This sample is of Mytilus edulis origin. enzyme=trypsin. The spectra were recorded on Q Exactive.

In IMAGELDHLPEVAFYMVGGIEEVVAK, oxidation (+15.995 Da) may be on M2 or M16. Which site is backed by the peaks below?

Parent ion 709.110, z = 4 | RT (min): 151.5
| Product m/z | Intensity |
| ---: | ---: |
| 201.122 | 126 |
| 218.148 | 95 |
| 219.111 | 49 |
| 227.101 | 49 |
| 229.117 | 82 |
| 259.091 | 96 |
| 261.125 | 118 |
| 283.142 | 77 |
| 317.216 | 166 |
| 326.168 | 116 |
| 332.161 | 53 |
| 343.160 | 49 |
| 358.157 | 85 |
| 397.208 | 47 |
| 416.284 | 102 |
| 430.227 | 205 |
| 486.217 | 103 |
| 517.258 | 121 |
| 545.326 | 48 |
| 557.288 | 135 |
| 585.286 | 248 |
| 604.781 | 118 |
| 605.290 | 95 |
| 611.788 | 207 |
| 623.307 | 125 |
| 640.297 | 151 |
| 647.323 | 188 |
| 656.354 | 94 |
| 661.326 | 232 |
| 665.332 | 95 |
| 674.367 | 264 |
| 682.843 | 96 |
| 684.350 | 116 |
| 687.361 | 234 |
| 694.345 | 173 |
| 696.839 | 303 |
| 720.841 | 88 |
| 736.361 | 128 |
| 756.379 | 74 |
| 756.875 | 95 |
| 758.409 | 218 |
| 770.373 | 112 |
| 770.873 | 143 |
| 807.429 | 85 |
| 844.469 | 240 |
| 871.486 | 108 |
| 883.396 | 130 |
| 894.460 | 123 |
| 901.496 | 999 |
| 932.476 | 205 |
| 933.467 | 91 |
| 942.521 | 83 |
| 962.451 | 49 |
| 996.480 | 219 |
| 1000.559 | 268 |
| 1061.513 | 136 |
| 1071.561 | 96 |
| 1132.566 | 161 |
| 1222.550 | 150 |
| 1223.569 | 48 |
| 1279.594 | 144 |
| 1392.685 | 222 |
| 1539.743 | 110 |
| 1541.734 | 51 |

With the modification at M2, the peptide reads IM(ox)AGELDHLPEVAFYMVGGIEEVVAK. b12^2+ at 661.326, b13^2+ at 696.839 and b13 at 1392.685 will fit M2 but will not fit M16.

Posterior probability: 99%
Fragment matches:
mz,ion
201.122,y2-17
218.148,y2
219.111,int. AF
227.101,int. PE
229.117,int. LD
259.091,int. EE
261.125,b2
317.216,y3
326.168,int. PEV
332.161,b3
358.157,int. ELD
397.208,int. PEVA
416.284,y4
545.326,y5
611.788,b11^2+
656.354,y6-18
661.326,b12^2+
674.367,y6
696.839,b13^2+
770.373,b14^2+
770.873,b14^2+ isotope
844.469,y8
883.396,b8
901.496,y9
932.476,b9-64
996.480,b9
1000.559,y10
1392.685,b13
1539.743,b14